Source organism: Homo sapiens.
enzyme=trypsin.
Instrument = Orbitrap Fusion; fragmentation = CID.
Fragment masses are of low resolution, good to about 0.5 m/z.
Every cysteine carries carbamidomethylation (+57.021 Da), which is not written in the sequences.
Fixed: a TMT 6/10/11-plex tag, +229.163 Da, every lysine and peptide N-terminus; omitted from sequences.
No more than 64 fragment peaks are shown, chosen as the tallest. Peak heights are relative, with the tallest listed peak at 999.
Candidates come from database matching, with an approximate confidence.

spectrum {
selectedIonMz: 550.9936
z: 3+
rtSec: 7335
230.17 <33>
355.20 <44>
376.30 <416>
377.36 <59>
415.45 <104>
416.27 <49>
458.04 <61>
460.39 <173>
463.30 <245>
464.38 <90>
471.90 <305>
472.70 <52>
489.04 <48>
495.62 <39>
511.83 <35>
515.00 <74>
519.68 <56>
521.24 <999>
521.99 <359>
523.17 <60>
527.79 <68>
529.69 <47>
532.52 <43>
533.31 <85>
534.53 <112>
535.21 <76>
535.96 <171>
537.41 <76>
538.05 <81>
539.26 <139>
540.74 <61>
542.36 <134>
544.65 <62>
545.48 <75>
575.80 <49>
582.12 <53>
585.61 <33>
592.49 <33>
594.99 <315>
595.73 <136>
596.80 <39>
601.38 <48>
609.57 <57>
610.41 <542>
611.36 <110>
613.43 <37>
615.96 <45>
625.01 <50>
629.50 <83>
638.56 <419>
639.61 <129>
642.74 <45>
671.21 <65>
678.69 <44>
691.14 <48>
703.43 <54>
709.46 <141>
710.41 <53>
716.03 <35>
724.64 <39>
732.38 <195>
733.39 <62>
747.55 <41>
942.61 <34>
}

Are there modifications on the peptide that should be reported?
No modification to report.

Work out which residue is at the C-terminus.
Lysine, K.

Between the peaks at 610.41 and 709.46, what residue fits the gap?
Difference 99.05, in line with valine (V) (residue mass 99.07).

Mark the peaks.
y(1) +K (376.30), y(2) +S (463.30), y(3) +F (610.41), y(4) +V (709.46), y(6)²⁺ +PL (460.39), b(3) +ATM (533.31), b(5) +AQ (732.38), b(6)²⁺ +P (415.45), b(7) +L (942.61), b(7)²⁺ (471.90), b(8)²⁺ +V (521.24), b(9)²⁺ +F (594.99), b(10)²⁺ +S (638.56), b(10)-H2O²⁺ (629.50), y(1) isotope (377.36), y(2) isotope (464.38), y(3) isotope (611.36), y(4) isotope (710.41), b(5) isotope (733.39)

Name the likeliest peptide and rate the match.
ATMAQPLVFSK
Reliability: 0.99

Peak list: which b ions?
b3, b5, b6, b7, b8, b9 and b10.

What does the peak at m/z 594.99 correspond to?
m/z 594.99 = b(9)²⁺; the first 9 residues (ATMAQPLVF), charge 2+.

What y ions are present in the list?
y1, y2, y3, y4 and y6.